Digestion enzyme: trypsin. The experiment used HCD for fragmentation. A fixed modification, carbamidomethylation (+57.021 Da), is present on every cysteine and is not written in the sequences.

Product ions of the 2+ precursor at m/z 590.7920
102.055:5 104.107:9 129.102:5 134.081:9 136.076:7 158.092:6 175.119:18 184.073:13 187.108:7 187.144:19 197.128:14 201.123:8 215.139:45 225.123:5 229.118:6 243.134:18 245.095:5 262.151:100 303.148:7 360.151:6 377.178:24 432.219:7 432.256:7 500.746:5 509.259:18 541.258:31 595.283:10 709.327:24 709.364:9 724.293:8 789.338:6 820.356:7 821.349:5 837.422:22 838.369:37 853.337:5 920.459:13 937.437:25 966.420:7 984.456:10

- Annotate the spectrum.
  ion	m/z
immonium Y	136.076
y(1)-NH3	158.092
y(1)	175.119
b(2)	197.128
y(4)	432.256
y(9)-CH4SO++	509.259
y(9)++	541.258
y(6)	709.364
y(7)	837.422
y(8)-CH4SO	920.459
y(8)	984.456

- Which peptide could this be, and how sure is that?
  VPM(+15.99)QNYGSLR
Assignment confidence: 99%

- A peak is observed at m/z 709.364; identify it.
  At m/z 709.364: y(6), corresponding to the last 6 residues (NYGSLR), charge 1+.

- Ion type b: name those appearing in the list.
  b2.